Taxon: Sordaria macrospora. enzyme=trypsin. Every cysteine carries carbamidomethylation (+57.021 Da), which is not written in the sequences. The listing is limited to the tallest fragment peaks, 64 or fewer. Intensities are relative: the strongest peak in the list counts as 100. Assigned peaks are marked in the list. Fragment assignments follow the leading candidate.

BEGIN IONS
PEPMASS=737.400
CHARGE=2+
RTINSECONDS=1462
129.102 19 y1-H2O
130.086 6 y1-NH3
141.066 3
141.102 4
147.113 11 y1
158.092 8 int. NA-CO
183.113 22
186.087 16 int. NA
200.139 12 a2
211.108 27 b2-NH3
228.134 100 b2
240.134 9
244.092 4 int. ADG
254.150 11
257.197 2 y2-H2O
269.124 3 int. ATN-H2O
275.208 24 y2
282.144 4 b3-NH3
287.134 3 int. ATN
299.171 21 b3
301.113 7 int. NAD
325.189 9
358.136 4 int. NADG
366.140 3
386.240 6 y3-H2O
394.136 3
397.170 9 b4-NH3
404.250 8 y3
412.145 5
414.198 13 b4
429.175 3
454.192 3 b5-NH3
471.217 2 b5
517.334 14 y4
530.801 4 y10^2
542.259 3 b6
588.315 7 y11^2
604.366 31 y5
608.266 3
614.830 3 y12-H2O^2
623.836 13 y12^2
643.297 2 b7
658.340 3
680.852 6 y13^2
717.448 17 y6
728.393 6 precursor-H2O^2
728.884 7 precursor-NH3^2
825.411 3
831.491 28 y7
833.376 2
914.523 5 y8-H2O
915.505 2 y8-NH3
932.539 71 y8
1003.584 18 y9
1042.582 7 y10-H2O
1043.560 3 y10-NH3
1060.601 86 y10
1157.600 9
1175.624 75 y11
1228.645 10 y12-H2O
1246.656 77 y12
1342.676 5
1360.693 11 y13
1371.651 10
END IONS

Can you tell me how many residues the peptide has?
Its length is 14 residues.

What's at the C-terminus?
K = lysine.

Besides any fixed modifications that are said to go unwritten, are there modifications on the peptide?
None.

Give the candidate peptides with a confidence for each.
LNADGATNLSLEKK (near certain, 99%)

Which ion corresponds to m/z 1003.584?
m/z 1003.584 represents y9, namely the last 9 residues (ATNLSLEKK), charge 1+.